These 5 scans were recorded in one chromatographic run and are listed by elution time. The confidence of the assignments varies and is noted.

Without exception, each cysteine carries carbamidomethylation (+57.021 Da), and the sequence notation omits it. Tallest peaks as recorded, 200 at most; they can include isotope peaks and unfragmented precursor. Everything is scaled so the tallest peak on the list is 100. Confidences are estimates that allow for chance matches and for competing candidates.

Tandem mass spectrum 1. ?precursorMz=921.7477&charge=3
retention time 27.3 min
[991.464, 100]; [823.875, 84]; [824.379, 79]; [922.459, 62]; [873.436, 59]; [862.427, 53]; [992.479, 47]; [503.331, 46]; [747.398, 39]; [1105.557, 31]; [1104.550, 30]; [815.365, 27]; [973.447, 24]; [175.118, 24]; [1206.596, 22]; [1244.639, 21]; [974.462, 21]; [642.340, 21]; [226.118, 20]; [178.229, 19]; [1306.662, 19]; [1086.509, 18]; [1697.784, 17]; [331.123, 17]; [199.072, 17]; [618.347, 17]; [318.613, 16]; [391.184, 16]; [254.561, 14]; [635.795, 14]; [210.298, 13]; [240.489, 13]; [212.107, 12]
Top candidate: GPAQPGSADAEKPFY[+79.9663]VNVEFHHER at M+1 (outside chance, 25%) / GPAQ[+0.9840]PGSADAEKPFY[+79.9663]VNVEFHHER (outside chance, 15%)
Peak annotations (best match): y1 +R = 175.118; y15^2 = 991.464; b3 +GPA = 226.118; b13 = 1206.596; y3-H2O^2 = 212.107; internal GSAD = 331.123

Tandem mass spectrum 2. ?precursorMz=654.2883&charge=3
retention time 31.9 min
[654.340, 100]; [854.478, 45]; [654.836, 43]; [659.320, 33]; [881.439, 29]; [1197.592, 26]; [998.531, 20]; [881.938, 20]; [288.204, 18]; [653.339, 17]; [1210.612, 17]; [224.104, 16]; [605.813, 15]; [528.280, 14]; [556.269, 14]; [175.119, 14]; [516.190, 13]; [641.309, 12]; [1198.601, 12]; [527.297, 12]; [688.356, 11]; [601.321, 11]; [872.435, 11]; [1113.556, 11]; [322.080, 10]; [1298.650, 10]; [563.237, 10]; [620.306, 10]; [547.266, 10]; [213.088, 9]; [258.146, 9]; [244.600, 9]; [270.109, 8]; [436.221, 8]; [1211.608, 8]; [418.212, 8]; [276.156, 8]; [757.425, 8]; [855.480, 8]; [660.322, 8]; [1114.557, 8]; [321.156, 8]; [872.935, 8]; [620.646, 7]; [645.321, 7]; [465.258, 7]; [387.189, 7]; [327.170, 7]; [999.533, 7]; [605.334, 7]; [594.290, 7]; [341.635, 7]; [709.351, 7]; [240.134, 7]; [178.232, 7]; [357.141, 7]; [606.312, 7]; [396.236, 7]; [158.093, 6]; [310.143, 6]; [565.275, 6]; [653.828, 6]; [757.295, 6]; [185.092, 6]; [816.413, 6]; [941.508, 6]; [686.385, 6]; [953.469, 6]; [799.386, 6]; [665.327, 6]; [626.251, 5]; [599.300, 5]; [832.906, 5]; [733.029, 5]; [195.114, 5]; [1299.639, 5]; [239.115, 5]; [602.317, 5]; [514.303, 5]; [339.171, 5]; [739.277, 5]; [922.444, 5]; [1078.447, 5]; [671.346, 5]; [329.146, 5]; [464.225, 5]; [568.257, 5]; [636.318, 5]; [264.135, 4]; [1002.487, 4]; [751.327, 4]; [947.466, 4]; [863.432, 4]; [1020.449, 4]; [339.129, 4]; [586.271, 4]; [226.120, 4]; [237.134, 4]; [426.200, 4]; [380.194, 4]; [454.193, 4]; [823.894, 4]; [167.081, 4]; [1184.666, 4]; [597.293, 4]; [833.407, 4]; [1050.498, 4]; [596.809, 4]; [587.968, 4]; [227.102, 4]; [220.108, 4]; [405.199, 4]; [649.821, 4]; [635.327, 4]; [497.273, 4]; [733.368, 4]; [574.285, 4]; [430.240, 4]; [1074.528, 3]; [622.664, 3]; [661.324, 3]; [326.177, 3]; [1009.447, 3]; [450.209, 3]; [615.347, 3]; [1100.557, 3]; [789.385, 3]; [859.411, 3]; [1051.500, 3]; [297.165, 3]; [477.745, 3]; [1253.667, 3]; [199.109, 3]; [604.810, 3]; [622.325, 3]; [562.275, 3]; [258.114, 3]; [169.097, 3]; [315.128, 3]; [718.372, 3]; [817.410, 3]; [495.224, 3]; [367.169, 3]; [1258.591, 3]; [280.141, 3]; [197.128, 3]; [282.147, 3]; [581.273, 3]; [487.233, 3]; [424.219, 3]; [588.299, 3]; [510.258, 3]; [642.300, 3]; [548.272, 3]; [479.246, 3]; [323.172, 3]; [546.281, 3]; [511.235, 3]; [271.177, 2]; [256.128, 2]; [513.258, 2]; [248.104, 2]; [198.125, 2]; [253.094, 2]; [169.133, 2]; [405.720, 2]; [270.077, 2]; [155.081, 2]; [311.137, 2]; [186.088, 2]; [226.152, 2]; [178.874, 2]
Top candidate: EIHDVAGDGDS[+79.9663]LGSPGPTR at M+1 (uncertain, 40%) / EIHDVAGDGDSLGS[+79.9663]PGPTR at M+1 (uncertain, 40%)
Peak annotations (best match): y1 +R = 175.119; y4 +GPT = 430.240; y5 +P = 527.297; y7 +GS = 671.346; b3 +EIH = 380.194; b4 +D = 495.224; b5 +V = 594.290; b6 +A = 665.327; y1-NH3 = 158.093; y6-NH3 = 597.293; y7-H2O^2 = 327.170; y11-H3PO4^2 = 513.258; b11-H3PO4 = 1078.447

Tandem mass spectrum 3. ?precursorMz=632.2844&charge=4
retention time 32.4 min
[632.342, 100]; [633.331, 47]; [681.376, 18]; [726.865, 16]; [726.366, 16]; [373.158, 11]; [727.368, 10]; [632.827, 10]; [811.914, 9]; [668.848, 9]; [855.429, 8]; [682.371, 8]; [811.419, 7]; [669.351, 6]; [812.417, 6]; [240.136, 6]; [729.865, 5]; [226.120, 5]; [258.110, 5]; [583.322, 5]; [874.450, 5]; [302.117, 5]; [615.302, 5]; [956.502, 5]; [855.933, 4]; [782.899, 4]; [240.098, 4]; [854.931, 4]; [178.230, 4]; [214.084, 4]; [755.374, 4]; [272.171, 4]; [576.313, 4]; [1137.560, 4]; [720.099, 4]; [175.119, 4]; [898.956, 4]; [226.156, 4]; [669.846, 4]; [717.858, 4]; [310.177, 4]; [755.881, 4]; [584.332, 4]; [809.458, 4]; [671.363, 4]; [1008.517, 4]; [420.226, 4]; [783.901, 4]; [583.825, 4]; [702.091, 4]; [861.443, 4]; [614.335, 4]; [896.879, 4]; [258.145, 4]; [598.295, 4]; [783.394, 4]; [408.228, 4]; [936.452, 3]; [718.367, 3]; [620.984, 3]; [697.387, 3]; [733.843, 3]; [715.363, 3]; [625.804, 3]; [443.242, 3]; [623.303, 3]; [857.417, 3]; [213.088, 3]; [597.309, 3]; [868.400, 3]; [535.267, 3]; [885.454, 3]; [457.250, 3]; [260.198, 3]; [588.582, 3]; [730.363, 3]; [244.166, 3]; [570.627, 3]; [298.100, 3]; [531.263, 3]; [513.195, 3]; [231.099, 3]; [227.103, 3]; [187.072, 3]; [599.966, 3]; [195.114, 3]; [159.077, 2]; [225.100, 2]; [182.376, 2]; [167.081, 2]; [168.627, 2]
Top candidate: ST[+79.9663]SSGETSSGLDADGHFKPSPQPR at M+1 (outside chance, 25%) / S[+79.9663]TSSGETSSGLDADGHFKPSPQPR at M+1 (outside chance, 20%) / STS[+79.9663]SGETSSGLDADGHFKPSPQPR at M+1 (outside chance, 20%) / STSS[+79.9663]GETSSGLDADGHFKPSPQPR at M+1 (outside chance, 10%)
Peak annotations (best match): y1 +R = 175.119; y2 +P = 272.171; y6 = 681.376; y7 +K = 809.458; y12^2 = 668.848; y13^2 +D = 726.366; y14^2 +L = 782.899; y15^2 +G = 811.419; y16^2 +S = 854.931; y13-NH3^2 = 717.858; b3-H3PO4 = 258.110; internal SGL-H2O = 240.136; internal SGL = 258.145; y12^2 iso1 = 669.351; y13^2 iso1 = 726.865; y13^2 iso2 = 727.368; y14^2 iso1 = 783.394; y14^2 iso2 = 783.901; y15^2 iso1 = 811.914; y15^2 iso2 = 812.417; y16^2 iso1 = 855.429; y16^2 iso2 = 855.933

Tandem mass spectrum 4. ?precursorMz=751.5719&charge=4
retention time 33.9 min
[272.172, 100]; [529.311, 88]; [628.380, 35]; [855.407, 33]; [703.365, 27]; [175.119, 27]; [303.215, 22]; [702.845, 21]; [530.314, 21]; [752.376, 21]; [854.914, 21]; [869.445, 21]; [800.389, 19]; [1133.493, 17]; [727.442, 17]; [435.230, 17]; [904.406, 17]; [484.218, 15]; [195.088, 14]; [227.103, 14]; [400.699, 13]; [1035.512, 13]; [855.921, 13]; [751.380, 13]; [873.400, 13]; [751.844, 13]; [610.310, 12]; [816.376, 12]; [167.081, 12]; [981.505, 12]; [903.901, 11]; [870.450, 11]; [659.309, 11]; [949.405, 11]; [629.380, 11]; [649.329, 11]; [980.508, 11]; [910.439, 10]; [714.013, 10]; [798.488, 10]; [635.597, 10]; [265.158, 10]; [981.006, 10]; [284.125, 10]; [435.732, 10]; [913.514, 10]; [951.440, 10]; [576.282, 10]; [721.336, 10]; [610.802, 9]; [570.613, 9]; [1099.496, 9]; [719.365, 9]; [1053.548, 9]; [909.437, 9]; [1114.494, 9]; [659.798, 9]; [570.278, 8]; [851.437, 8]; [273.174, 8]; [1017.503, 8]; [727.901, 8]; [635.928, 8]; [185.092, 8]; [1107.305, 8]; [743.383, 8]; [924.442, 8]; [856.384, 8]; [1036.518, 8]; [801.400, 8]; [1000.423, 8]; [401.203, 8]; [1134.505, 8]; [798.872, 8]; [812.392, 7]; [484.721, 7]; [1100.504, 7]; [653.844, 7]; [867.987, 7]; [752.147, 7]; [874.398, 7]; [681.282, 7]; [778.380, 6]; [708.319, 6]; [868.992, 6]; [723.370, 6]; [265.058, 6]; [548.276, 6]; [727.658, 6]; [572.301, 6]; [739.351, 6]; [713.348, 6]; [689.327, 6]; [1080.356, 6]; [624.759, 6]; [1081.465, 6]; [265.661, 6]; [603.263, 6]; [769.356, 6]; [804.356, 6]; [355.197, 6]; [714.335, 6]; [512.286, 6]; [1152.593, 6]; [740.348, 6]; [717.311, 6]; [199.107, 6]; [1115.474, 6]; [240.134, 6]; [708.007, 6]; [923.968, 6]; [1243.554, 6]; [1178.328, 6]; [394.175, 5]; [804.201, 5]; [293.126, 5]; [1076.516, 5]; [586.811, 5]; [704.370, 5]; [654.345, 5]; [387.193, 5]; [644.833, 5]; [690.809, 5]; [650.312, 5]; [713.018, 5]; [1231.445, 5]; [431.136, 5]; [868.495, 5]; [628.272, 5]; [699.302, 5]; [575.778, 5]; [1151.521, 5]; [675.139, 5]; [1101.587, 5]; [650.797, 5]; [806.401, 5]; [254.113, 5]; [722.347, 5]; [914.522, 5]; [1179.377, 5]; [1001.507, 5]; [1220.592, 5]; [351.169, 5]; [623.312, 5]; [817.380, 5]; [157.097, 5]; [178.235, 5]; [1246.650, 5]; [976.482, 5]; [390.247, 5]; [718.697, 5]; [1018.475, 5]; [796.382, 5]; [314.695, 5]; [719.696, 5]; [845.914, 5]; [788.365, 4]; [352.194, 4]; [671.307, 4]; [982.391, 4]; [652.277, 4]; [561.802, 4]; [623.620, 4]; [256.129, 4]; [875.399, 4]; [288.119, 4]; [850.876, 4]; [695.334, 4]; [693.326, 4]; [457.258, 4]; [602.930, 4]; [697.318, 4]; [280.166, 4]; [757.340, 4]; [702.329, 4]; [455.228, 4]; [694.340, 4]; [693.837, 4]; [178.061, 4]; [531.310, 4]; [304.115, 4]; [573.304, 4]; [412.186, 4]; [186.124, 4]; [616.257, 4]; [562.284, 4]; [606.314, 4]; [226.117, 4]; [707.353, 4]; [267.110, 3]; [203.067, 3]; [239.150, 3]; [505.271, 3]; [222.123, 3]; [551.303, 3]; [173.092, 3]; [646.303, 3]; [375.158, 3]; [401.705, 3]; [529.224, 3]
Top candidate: EN[+0.9840]GKS[+79.9663]EAVGPEPGS[+79.9663]SGEETSDAVVPEKR (outside chance, 30%) / ENGKSEAVGPEPGS[+79.9663]S[+79.9663]GEETSDAVVPEKR at M+1 (outside chance, 15%) / ENGKS[+79.9663]EAVGPEPGS[+79.9663]SGEETSDAVVPEKR at M+1 (outside chance, 5%) / ENGKSEAVGPEPGSSGEET[+79.9663]S[+79.9663]DAVVPEKR at M+1 (outside chance, 5%)
Peak annotations (best match): y1 +R = 175.119; y2 +K = 303.215; y4 +PE = 529.311; y4^2 = 265.158; y5 +V = 628.380; y5^2 = 314.695; y6 +V = 727.442; y7 +A = 798.488; y8 +D = 913.514; y8^2 = 457.258; y10 +TS = 1101.587; y10^2 = 551.303; y4-NH3 = 512.286; y17-H2O^2 = 903.901; b4-H2O = 412.186; b7-H3PO4 = 699.302; internal GPE = 284.125; internal TSD = 304.115; internal PEK = 355.197; y4^2 iso1 = 265.661; y4 iso1 = 530.314; y5 iso1 = 629.380; y17-H2O^2 iso1 = 904.406; y8 iso1 = 914.522

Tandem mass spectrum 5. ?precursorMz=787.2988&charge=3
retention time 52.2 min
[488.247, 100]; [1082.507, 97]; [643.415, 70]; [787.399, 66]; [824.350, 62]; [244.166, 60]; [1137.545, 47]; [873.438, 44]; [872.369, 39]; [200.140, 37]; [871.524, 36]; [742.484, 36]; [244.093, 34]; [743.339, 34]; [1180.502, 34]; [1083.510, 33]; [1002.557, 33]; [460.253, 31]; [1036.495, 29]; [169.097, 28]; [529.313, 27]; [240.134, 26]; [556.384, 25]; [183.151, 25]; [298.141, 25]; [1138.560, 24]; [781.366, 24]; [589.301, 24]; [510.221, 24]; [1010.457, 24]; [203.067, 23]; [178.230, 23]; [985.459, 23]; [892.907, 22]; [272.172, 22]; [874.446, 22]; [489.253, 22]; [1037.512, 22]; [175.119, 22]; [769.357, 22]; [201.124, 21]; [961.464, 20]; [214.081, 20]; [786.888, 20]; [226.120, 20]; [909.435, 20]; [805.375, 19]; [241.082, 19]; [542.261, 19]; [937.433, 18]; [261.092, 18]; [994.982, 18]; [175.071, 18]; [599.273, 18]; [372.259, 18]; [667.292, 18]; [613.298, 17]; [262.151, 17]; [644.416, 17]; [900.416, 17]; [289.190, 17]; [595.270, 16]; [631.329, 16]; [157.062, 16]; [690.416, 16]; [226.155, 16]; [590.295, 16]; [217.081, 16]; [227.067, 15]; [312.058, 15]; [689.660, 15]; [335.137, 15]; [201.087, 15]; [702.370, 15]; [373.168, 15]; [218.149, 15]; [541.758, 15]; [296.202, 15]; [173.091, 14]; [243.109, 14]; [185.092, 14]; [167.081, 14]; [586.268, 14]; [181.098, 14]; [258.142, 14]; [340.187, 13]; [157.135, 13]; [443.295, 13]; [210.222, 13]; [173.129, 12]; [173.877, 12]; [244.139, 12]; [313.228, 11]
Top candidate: SGS[+79.9663]PS[+79.9663]DNS[+79.9663]GAEEMEVSLAKPK (favoured, 75%) / S[+79.9663]GSPS[+79.9663]DNS[+79.9663]GAEEMEVSLAKPK (outside chance, 15%)
Peak annotations (best match): y2 +PK = 244.166; y3 +K = 372.259; y4 +A = 443.295; y5 +L = 556.384; y6 +S = 643.415; y7 +V = 742.484; y8 +E = 871.524; y9 +M = 1002.557; y16^2 = 892.907; b3 +SGS[+79.9663] = 312.058; y2-H2O = 226.155; y14-H2O^2 = 769.357; b3-H3PO4 = 214.081; y6 iso1 = 644.416

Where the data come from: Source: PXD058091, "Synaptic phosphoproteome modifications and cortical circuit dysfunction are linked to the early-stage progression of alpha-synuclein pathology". The sample material stems from Mus musculus. Sample details: strain: C57; material: sensorimotor cortex homogenate; treatment: monomeric alpha-synuclein (control); time: 3 months post-injection; extract: phosphopeptide enrichment (PolyMAC). Proteins were proteolysed with trypsin. The instrument in this experiment was Orbitrap Fusion Lumos; ions were fragmented by HCD.